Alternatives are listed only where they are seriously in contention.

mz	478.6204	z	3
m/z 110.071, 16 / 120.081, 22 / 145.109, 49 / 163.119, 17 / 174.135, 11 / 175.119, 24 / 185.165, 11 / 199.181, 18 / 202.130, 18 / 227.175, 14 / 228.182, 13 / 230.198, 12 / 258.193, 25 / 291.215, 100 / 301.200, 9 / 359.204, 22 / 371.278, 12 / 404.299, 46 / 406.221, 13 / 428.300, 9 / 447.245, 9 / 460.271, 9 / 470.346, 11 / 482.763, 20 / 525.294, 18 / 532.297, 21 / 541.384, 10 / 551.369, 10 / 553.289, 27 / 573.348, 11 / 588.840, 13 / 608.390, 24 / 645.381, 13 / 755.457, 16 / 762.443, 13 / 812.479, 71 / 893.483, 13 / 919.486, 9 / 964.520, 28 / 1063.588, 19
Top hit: [iTRAQ4plex]-LIVAMMK[iTRAQ4plex]PSR (confidence 90%)
Chemical formula: C58[13C]6H116N16[15N]2O14S2
Calculated monoisotopic mass: 1432.8502 Da
Source protein: Annexin A5 (Anxa5, P48036)
Location: 78-87
Organism: Mus musculus
Interpreted peaks: 145.109 intact tag, 175.119 y1+, 230.198 a1+, 258.193 b1+, 359.204 y3+, 371.278 b2+, 447.245 y6++, 470.346 b3+, 482.763 y7++, 532.297 y8++, 541.384 b4+, 588.840 y9++, 762.443 y5+, 893.483 y6+, 964.520 y7+, 1063.588 y8+

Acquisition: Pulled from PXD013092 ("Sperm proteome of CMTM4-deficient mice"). The sample material stems from Mus musculus. Sample conditions: material: sperm; itraq mix: Cmtm4 knockout and wild type. Protein digestion was performed with trypsin. Run on Q Exactive.